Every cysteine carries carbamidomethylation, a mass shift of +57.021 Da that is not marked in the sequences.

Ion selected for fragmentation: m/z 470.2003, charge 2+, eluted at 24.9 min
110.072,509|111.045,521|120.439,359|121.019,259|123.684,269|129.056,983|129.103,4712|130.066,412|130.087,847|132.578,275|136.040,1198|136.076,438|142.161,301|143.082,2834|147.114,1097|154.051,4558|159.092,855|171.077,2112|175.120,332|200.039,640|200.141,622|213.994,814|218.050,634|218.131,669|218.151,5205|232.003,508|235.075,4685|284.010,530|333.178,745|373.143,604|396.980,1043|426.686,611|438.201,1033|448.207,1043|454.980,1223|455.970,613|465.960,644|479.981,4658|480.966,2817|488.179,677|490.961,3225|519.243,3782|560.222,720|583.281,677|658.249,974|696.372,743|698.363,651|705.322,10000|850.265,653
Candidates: {"SM(+15.99)WADDAK": "99%"}
PTMs: oxidation on M2; Chemical formula: C39H58N10O15S; Explained intensity: 52%; Backbone bonds with an ion: 7 of 7; Source protein: DNA polymerase eta (POLH, Q9Y253); Taxon: Homo sapiens; Neutral mass: 938.386 Da; Order not shown by the fragments: none
Assigned peaks:
- y(1), 147.114
- y(2), 218.151
- y(3), 333.178
- y(4), 448.207
- y(5), 519.243
- y(6), 705.322
- y(7)++, 426.686
- b(2), 235.075
- y(1)-H2O, 129.103
- y(1)-NH3, 130.087
- y(2)-H2O, 200.141
- b(2)-CH4SO, 171.077
- b(6)-CH4SO, 658.249
- p-CH4SO++, 438.201
- int. WADD, 488.179
- immonium W, 159.092

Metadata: Sample source (organism): Homo sapiens. Protease for the digest: trypsin. These are HCD spectra.